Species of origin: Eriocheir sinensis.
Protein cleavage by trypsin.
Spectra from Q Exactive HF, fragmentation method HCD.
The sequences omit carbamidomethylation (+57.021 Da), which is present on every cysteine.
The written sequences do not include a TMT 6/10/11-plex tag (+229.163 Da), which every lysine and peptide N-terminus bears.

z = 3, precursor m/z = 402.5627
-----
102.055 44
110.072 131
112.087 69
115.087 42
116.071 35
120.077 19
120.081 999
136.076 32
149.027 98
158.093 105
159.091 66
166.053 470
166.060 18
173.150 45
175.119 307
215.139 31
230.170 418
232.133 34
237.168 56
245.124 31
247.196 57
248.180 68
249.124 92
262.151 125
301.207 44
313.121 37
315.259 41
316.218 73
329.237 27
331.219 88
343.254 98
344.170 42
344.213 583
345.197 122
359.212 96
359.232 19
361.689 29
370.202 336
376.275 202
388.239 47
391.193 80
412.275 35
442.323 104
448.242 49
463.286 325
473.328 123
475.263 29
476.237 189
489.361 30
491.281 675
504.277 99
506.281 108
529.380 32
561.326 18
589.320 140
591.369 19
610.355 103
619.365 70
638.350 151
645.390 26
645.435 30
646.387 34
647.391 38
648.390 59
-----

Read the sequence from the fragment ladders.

The precursor at m/z 402.5627, charge 3+, has a neutral mass of 1204.666 Da.

The y series is read from the C-terminus and starts from water plus a proton (19.018):
y1 175.119: +156.101 = R
y2 262.151: +87.032 = S
y3 391.193: +129.042 = E
y4 504.277: +113.084 = L/I
From the last y ion to the intact peptide (MH+): 701.40 = an open gap

b-ion series, N-terminus onward, starting at 1.007 (a proton):
b1 345.197: +344.190 = D with the terminal +229.16
b2 476.237: +131.040 = M
b3 589.320: +113.083 = L/I

Joining the ladders at b 589.320 and y 504.277: 113.08 = L/I

Record: peptide DMLILESR, matched; mass 1204.669 Da, calculated. The masses do not tell L from I, so that choice is not read from the ladders.

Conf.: almost certain
Assignments:
m/z 102.055: imm. E
m/z 112.087: imm. R-NH3
m/z 158.093: y1-NH3
m/z 175.119: y1
m/z 230.170: cleaved tag
m/z 245.124: y2-NH3
m/z 262.151: y2
m/z 345.197: b1
m/z 391.193: y3
m/z 448.242: a2
m/z 476.237: b2
m/z 504.277: y4
m/z 561.326: a3
m/z 589.320: b3